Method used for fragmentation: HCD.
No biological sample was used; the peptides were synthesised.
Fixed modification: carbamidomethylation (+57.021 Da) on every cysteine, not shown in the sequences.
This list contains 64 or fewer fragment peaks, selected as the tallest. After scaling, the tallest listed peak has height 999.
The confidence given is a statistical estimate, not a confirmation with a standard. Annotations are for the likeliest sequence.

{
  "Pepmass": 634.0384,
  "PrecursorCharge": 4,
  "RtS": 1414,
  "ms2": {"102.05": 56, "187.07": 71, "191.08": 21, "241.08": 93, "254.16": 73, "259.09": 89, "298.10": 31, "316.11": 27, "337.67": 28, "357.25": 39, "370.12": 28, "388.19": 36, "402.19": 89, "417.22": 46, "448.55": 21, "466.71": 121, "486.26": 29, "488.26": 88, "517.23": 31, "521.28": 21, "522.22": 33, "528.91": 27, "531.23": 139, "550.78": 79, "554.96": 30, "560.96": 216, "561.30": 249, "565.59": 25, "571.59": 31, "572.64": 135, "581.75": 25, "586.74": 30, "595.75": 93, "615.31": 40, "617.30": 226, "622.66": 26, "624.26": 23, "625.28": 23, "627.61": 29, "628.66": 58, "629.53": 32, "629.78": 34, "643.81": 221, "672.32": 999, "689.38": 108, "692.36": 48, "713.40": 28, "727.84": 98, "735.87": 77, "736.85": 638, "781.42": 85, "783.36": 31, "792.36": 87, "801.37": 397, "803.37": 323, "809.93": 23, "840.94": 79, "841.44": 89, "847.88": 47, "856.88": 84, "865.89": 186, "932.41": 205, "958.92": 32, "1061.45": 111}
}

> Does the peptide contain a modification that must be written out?
No modification to report.

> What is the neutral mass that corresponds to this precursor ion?
2532.124 Da; that is (m/z − 1.00728) times 4.

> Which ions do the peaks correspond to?
672.32 y12++, 736.85 y13++, 801.37 y14++, 803.37 b7, 617.30 b5, 643.81 y11++, 932.41 b8, 865.89 y15++, 531.23 b9++, 466.71 b8++, 1061.45 b9, 727.84 y13-H2O++, 241.08 internal EE-H2O, 595.75 b10++, 259.09 internal EE, 402.19 b7++, 488.26 b4, 792.36 y14-H2O++, 856.88 y15-H2O++, 550.78 y9++, 254.16 b2, 187.07 internal EG, 102.05 Imm-E, 417.22 b3, 615.31 y10++, 357.25 y3, 629.78 parent-NH3++++, 522.22 b9-H2O++, 958.92 y17++, 629.53 parent-H2O++++, 298.10 internal EGE-H2O, 586.74 b10-H2O++, 486.26 y8++, 337.67 b6++, 316.11 internal EGE, 624.26 b11++, 448.55 y12+++

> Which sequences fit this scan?
RPYAEGEEEEGGEEEAREEPLK (almost certain)

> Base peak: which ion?
m/z 672.32 is assigned as y12++, that is, the last 12 residues (GGEEEAREEPLK), charge 2+.